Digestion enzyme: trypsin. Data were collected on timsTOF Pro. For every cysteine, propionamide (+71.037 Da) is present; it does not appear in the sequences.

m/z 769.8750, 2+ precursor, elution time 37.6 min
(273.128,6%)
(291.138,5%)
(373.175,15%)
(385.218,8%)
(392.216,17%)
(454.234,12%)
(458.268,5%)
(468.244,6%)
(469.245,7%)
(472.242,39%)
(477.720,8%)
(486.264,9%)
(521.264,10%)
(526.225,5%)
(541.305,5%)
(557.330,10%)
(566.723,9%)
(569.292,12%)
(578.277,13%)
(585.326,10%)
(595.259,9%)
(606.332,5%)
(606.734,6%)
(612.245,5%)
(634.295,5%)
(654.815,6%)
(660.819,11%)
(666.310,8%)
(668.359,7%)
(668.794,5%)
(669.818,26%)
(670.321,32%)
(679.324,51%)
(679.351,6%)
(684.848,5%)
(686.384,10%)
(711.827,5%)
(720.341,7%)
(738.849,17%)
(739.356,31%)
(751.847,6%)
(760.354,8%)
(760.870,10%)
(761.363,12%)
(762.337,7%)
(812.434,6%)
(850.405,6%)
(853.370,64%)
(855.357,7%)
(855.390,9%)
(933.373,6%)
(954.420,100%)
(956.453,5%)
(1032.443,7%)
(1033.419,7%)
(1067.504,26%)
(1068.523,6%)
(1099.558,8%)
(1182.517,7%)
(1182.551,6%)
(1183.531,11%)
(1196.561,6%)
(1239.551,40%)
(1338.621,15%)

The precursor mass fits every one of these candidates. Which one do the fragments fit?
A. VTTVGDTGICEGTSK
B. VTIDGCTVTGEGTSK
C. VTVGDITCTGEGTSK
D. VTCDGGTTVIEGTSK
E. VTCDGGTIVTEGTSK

The answer is C. For the b and y ions, the match counts are 6 for A, 9 for B, 16 for C, 5 for D and 5 for E.

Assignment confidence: firm, 99%
Fragment ions:
373.175	internal-TVGD
392.216	y4
454.234	b5-H2O
472.242	b5
477.720	y9^2
521.264	y5
557.330	a6
578.277	y6
585.326	b6
660.819	y13-H2O^2
668.359	b7-H2O
669.818	y13^2
670.321	y13^2 M+1
679.324	y7
686.384	b7
711.827	y14-NH3^2
720.341	y14^2
760.870	prec-H2O^2
761.363	prec-NH3^2
853.370	y8
954.420	y9
1067.504	y10
1182.517	y11
1239.551	y12
1338.621	y13